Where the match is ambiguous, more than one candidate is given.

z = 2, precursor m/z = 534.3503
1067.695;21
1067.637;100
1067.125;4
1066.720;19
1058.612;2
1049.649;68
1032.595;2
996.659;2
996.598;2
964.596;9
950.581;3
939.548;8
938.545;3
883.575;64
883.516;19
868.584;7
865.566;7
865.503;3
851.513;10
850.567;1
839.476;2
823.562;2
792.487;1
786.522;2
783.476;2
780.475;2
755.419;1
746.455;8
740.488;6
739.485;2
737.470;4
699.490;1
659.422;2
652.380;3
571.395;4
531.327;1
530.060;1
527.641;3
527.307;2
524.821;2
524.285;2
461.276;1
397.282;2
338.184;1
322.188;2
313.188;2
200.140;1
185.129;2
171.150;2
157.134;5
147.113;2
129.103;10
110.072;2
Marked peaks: y1-18 129.103, y1 147.113, a2 157.134, b2 185.129, int PSK 313.188, y5 571.395, y6 699.490, y7 786.522, y8-18 865.566, y8 883.575, y9 996.659, precursor 1067.695
Hits:
* ALPSKPAKKK, very high, 99%
PTMs: none
Formula: C49H90N14O12
Precursor mass error: -0.2 ppm
Share of listed intensity explained: 28%
Cleavages seen: 6 of 9
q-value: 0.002

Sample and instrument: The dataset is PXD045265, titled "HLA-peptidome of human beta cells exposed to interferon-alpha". Source organism: Homo sapiens. No digest: the peptides were measured without adding a protease. The instrument was Q Exactive HF.